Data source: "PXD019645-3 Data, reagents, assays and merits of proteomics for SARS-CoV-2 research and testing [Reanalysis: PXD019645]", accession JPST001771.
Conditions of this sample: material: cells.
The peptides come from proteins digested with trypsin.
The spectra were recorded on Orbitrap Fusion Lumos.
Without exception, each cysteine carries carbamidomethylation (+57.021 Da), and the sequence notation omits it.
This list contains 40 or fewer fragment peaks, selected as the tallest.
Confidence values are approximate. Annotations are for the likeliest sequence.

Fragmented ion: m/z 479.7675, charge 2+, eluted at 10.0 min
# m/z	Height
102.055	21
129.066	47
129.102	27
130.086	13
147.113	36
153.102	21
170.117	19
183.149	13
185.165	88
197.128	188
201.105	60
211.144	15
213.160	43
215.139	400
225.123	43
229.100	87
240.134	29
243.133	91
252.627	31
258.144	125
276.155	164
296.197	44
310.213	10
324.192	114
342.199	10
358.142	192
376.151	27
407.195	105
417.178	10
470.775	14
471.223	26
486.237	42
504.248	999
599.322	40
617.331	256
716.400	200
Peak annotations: 147.113 is y1 +K, 276.155 is y2 +E, 407.195 is y3 +M, 504.248 is y4 +P, 252.627 is y4(2+), 617.331 is y5 +L, 716.400 is y6 +V, 243.133 is b2 +EI, 342.199 is b3 +V, 129.102 is y1-18, 130.086 is y1-17, 258.144 is y2-18, 486.237 is y4-18, 599.322 is y5-18, 225.123 is b2-18, 324.192 is b3-18, 102.055 is a1, 215.139 is a2, 183.149 is internal-LP-28, 185.165 is internal-IV-28, 201.105 is internal-PM-28, 211.144 is internal-LP, 213.160 is internal-IV, 229.100 is internal-PM, 310.213 is internal-VLP, 358.142 is internal-PME, 471.223 is internal-LPME
Call: EIVLPMEK
Reliability: 99%
Mods: none; Precursor mass error: -0.1 ppm; Share of listed intensity explained: 89%; Backbone bonds with an ion: 6 of 7; Order taken from the database: E1-I2